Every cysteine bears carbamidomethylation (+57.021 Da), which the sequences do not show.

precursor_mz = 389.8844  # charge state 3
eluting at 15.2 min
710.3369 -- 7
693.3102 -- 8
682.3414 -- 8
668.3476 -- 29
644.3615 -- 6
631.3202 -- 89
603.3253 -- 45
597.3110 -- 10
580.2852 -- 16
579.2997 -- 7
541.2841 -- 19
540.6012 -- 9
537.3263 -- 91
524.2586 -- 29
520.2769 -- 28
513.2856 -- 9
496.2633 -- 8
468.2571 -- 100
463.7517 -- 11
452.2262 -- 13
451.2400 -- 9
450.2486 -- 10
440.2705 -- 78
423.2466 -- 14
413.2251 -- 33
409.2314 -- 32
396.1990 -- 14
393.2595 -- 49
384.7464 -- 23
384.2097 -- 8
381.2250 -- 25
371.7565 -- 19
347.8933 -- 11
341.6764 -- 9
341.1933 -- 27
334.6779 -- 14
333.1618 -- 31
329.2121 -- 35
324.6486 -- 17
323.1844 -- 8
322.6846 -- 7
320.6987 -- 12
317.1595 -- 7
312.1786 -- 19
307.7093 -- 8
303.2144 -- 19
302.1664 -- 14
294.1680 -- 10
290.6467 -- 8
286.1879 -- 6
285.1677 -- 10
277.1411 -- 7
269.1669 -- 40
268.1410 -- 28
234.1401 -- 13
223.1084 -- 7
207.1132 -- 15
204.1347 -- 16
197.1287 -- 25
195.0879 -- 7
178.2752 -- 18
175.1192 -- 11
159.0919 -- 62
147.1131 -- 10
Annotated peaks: y1 at 147.1131 | y2 at 303.2144 | y3 at 440.2705 | y4 at 537.3263 | y4 2+ at 269.1669 | b3 at 381.2250 | b4 at 468.2571 | b5 at 631.3202 | y2-NH3 at 286.1879 | y3-NH3 at 423.2466 | y7-NH3 2+ at 463.7517 | b2-H2O at 207.1132 | b4-H2O at 450.2486 | a2 at 197.1287 | a5 at 603.3253 | precursor-NH3 3+ at 384.2097
Rank 1: [Gln->pyro-Glu]-QIRSYPHRK (very high)
Chemical formula: C52H82N18O13
Calculated mass: 1166.6309 Da
Error: +0.4 ppm
Explained intensity: 42%
Organism: Homo sapiens
Order not fixed by the main ion series: Q1-R3
Likely also present: QRQQWYAQQHGK, charge 4, m/z 390.20; its peaks: y2 at 204.1347 | b2 at 285.1677 | y3 at 341.1933 | b3 at 413.2251 | b4 at 541.2841 | y5 at 597.3110 | y6 at 668.3476

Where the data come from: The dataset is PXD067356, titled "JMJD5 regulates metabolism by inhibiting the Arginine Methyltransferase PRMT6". Species listed for the study: Homo sapiens and Mus musculus. Sample conditions: genotype: JMJD5 wild type. The peptides result from digestion with trypsin. Instrument = Orbitrap Fusion Lumos; fragmentation = HCD.